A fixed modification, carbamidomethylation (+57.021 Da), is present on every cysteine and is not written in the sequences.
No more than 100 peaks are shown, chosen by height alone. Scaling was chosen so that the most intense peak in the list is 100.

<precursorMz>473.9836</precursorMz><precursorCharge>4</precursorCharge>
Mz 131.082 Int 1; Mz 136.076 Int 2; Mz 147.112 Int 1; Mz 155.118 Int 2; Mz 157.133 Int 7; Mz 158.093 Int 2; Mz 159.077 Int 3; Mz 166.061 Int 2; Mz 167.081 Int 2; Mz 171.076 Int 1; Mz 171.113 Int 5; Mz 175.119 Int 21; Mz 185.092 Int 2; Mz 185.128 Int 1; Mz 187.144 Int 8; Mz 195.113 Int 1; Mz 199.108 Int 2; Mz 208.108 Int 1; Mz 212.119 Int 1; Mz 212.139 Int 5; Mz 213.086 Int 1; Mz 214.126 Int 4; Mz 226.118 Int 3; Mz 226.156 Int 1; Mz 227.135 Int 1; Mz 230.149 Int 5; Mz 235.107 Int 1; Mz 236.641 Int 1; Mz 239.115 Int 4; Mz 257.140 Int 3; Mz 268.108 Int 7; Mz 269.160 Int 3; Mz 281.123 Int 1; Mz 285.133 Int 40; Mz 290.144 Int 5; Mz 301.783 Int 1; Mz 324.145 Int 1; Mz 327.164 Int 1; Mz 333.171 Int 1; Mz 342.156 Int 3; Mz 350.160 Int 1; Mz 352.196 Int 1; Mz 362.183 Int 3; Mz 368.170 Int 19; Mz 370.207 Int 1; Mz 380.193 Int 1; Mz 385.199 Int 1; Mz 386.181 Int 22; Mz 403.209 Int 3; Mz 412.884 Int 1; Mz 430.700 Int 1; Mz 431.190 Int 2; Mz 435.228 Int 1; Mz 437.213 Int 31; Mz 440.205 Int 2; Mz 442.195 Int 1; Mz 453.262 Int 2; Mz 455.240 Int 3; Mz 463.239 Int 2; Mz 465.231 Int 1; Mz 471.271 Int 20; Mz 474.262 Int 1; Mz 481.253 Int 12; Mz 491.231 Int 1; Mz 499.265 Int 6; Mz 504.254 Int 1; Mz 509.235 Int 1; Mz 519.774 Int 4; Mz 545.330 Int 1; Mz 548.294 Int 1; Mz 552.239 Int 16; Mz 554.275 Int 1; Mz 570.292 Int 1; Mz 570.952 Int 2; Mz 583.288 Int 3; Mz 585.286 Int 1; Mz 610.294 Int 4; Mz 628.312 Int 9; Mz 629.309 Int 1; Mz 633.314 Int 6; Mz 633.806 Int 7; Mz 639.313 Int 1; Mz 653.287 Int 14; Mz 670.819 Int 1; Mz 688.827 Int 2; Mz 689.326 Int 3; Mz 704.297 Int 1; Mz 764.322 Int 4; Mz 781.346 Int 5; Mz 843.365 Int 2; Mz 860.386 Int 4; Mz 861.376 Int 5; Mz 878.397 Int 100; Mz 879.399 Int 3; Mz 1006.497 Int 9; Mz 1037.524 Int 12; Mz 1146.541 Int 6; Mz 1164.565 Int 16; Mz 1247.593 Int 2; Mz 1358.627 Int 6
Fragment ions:
175.12 y1
290.14 y2
437.21 y3
552.24 y4
653.29 y5
781.35 y6
878.40 y7
1006.50 y8
554.28 y9++
1164.57 y10
633.31 y11++
285.13 b2
386.18 b3
499.27 b4
628.31 b5
158.09 y1-NH3
268.11 y4-NH3++
764.32 y6-NH3
860.39 y7-H2O
861.38 y7-NH3
430.70 y7-H2O++
431.19 y7-NH3++
1146.54 y10-H2O
1247.59 y11-H2O
688.83 y12-H2O++
368.17 b3-H2O
481.25 b4-H2O
610.29 b5-H2O
257.14 a2
471.27 a4
131.08 internal-TG-CO
159.08 internal-TG
212.14 internal-TK-H2O
226.12 internal-PQ
226.16 internal-KP
230.15 internal-TK
239.12 internal-HT
327.16 internal-PQT
352.20 internal-HTI
442.20 internal-PQTD
879.40 y7 M+1
Match: FHTIETGTKPQTDFDR (0.99)
Molecular formula: C83H125N23O28
Precursor mass error: -0.6 ppm

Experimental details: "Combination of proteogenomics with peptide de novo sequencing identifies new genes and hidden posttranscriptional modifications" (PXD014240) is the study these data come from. The analysed material came from Sordaria macrospora. Conditions of this sample: strain: R19027 (wild type); genotype: wild type; genome: PRJNA391581; material: mycelium; time: 7 days; medium: BMM liquid medium; method: trypsin digestion, pH 8. Proteins were subjected to digestion with trypsin.